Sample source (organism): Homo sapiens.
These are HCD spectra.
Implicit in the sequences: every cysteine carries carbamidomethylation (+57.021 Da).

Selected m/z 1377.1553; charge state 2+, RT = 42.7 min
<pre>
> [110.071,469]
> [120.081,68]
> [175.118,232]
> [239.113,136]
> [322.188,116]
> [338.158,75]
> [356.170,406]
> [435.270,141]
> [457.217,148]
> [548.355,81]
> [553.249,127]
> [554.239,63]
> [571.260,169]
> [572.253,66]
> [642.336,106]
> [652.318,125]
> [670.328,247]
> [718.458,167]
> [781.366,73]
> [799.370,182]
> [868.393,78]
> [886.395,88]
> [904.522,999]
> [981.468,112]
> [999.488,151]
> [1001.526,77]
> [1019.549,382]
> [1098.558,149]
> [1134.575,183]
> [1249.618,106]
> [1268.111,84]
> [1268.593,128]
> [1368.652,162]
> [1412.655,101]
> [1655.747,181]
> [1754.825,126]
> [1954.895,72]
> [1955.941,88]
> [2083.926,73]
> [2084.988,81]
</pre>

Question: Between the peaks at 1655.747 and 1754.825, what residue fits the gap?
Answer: The residue mass of valine (V) is 99.068, which matches the gap of 99.078.

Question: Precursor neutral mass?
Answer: 2752.296 Da [(m/z − 1.00728) × 2].

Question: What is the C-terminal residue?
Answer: R (arginine).

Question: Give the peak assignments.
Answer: y1 +R = 175.12; y2 +F = 322.19; y3 +L = 435.27; y4 +I = 548.36; y6 +GI = 718.46; y8 +GE = 904.52; y9 +N(deam) = 1019.55; y10 +D = 1134.58; y12 +YD = 1412.66; y14 +NE = 1655.75; y15 +V = 1754.83; y22 2+ = 1268.11; b3 +FAH = 356.17; b4 +T = 457.22; b5 +N = 571.26; b6 +V = 670.33; b7 +E = 799.37; b8 +S = 886.40; b9 +L = 999.49; b10 +V = 1098.56; b3-H2O = 338.16; b5-H2O = 553.25; b5-NH3 = 554.24; b6-H2O = 652.32; b7-H2O = 781.37; b8-H2O = 868.39; b9-H2O = 981.47; a6 = 642.34; int HT = 239.11; H immonium = 110.07; F immonium = 120.08

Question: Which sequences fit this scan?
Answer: FAHTNVESLVNEYDDN(deam)GEGIILFR, 99%

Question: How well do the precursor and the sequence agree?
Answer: Compared with the calculated m/z (1377.1563), the error amounts to -0.7 ppm.

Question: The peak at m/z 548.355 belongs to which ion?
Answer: The peak at m/z 548.355 is the ion y4, which here means the last 4 residues (ILFR), charge 1+.

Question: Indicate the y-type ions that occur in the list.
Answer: y1, y2, y3, y4, y6, y8, y9, y10, y12, y14, y15 and y22.

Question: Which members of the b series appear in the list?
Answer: b3, b4, b5, b6, b7, b8, b9 and b10.